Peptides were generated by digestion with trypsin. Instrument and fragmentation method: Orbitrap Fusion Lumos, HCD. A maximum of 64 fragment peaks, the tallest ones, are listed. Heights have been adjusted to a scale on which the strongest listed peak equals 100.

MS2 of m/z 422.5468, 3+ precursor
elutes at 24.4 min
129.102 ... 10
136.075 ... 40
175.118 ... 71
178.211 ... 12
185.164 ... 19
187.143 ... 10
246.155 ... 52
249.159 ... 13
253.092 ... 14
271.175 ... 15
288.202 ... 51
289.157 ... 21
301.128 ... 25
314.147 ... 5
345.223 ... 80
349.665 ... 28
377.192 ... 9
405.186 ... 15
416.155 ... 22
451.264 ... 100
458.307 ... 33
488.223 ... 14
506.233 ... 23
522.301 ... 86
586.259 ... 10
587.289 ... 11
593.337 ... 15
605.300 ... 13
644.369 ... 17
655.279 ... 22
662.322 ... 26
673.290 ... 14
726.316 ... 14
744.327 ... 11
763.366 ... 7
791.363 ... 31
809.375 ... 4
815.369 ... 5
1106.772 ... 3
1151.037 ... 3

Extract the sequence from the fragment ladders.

For precursor m/z 422.5468 and charge 3+: neutral mass 1264.619 Da.

y ions in order from the C-terminus, measured from water plus a proton (19.018):
y1 175.118: +156.100 = R
y2 288.202: +113.084 = L/I
y3 451.264: +163.062 = Y
y4 522.301: +71.037 = A
y5 593.337: +71.036 = A
What is left from the last y ion to MH+: 672.29 = a gap (residues unknown)

The b series is read from the N-terminus and starts from a proton (1.007):
b2 301.128: +300.121 = tentatively H + Y, or N + W, order unknown
b3 416.155: +115.027 = D
b5 586.259: +170.104 = tentatively A + V, or G + L/I, order unknown
b6 673.290: +87.031 = S
b7 744.327: +71.037 = A
b8 815.369: +71.042 = A
Spacing between the final b ion and MH+ minus water: 432.25 = a gap (residues unknown)

From these steps alone: (300.121 Da)D(170.104 Da)SAAYLR. Mass does not tell L from I, so L stands for either.

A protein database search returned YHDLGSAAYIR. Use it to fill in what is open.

YH accounts for the 300.121 gap (calc. 300.122).
LG accounts for the 170.104 gap (calc. 170.106).
The whole peptide comes to 1264.620 Da, against 1264.619 measured.

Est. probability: 99%
Fragment matches: [(175.12, "y1 +R"), (288.20, "y2 +I"), (451.26, "y3 +Y"), (522.30, "y4 +A"), (593.34, "y5 +A"), (301.13, "b2 +YH"), (416.16, "b3 +D"), (586.26, "b5 +LG"), (673.29, "b6 +S"), (744.33, "b7 +A"), (815.37, "b8 +A"), (271.18, "y2-NH3"), (655.28, "b6-H2O"), (726.32, "b7-H2O"), (253.09, "internal HD"), (136.08, "imm(Y)")]